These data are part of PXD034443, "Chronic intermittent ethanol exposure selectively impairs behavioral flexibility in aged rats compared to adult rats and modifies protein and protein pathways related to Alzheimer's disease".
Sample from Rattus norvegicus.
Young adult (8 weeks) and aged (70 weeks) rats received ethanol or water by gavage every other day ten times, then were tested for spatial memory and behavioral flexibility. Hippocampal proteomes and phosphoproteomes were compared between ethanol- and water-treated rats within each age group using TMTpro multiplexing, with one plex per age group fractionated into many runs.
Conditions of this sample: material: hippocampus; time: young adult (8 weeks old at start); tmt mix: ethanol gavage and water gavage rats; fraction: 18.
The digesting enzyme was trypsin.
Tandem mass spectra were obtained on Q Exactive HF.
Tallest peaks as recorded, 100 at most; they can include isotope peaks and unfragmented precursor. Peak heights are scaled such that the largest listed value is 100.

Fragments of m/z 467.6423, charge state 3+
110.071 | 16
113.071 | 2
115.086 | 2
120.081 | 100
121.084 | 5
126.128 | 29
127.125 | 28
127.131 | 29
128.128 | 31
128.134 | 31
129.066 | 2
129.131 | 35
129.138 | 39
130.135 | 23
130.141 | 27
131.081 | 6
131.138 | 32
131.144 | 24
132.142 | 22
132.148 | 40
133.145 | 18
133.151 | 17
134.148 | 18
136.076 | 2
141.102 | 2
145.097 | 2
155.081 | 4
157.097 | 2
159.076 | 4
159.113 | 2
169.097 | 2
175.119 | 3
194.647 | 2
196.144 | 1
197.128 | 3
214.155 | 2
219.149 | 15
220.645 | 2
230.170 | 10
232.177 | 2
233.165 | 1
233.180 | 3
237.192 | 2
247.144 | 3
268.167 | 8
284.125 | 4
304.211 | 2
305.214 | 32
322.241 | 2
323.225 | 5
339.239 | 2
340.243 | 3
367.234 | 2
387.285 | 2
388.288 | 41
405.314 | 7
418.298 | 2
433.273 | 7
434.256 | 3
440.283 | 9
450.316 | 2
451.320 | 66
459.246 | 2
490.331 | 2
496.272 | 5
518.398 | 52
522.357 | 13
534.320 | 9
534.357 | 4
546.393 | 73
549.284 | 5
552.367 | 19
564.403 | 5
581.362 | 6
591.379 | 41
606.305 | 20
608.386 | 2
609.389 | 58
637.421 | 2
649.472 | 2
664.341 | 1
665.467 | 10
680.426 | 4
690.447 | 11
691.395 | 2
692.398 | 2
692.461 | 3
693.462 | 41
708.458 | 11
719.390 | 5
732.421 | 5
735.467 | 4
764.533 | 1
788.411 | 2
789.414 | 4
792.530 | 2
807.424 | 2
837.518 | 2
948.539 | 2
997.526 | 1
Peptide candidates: {"K[+304.2071]IFVGTK[+304.2071]": "more likely than not"}
Precursor neutral mass: 1399.905 Da
Fragment ions:
  451.320 y1+
  552.367 y2+
  609.389 y3+
  708.458 y4+
  546.393 b2+
  693.462 b3+
  792.530 b4+
  534.357 y2-H2O+
  591.379 y3-H2O+
  690.447 y4-H2O+
  837.518 y5-H2O+
  405.314 a1+
  518.398 a2+
  665.467 a3+
  764.533 a4+
  131.081 internal GT-CO
  157.097 internal VG
  159.076 internal GT
  219.149 internal FV-CO
  247.144 internal FV
  120.081 imm(F)
  305.214 cleaved tag
  126.128 reporter
  127.125 reporter
  127.131 reporter
  128.128 reporter
  128.134 reporter
  129.131 reporter
  129.138 reporter
  130.135 reporter
  130.141 reporter
  131.138 reporter
  131.144 reporter
  132.142 reporter
  132.148 reporter
  133.145 reporter
  133.151 reporter
  134.148 reporter
  121.084 imm(F) isotope